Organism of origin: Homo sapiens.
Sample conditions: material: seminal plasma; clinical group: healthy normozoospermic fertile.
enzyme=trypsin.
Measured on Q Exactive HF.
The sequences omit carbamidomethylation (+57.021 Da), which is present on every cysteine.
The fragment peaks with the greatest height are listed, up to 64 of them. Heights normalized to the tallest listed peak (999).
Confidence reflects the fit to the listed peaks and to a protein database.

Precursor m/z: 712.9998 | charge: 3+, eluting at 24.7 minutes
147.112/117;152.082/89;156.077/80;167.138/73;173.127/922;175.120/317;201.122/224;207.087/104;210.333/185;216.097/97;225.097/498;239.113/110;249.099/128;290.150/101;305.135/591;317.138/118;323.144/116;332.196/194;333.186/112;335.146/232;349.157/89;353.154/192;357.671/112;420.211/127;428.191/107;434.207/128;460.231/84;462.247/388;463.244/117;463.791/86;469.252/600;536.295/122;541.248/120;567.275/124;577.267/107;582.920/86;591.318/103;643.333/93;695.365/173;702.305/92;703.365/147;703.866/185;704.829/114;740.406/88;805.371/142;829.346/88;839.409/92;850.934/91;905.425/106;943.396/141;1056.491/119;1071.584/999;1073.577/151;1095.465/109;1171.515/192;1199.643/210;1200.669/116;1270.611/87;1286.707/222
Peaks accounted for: 175.120 = y1 | 462.247 = y3 | 577.267 = y4 | 357.671 = y5^2 | 829.346 = y6 | 943.396 = y7 | 1056.491 = y8 | 1171.515 = y9 | 201.122 = b2 | 567.275 = b5 | 434.207 = b7^2 | 541.248 = b9^2 | 349.157 = y5-17^2 | 173.127 = a2
Proposed peptides: {"SIQHTYHVDINDHDWTR": "high, 99%"}
Formula: C93H133N29O30 | Error: +0.1 ppm | From protein: Semenogelin-2 (SEMG2, Q02383) | Peptide ends: one end was not made by the enzyme